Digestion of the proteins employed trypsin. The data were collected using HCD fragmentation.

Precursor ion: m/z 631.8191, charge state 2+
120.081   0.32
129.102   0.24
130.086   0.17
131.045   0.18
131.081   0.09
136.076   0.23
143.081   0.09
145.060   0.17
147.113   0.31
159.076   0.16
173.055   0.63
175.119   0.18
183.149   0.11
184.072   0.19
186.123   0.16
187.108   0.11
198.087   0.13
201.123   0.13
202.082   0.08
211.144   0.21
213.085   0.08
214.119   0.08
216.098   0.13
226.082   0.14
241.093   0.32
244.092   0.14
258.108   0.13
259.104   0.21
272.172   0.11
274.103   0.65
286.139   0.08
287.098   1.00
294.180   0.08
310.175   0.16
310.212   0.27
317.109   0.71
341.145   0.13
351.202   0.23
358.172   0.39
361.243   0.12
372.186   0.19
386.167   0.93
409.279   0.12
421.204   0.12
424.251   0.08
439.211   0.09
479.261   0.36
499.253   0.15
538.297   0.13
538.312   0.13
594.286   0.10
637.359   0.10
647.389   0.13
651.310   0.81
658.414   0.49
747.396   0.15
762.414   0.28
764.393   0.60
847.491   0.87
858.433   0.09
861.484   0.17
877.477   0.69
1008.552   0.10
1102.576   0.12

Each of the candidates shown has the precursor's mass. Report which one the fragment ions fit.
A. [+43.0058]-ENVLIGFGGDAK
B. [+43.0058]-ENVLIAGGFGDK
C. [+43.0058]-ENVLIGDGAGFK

[+43.0058]-ENVLIGDGAGFK, candidate C. Matched fragment ions of the b and y series: 9 for A, 8 for B and 12 for C.

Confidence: 0.99
Fragment assignments: 147.113: y1 +K, 294.180: y2 +F, 351.202: y3 +G, 479.261: y5 +GA, 594.286: y6 +D, 651.310: y7 +G, 764.393: y8 +I, 877.477: y9 +L, 173.055: b1 +[+43.0058]-E, 287.098: b2 +N, 386.167: b3 +V, 499.253: b4 +L, 129.102: y1-H2O, 130.086: y1-NH3, 145.060: a1, 259.104: a2, 358.172: a3, 186.123: internal NV-CO, 214.119: internal NV, 244.092: internal DGA, 286.139: internal IGD, 120.081: imm(F)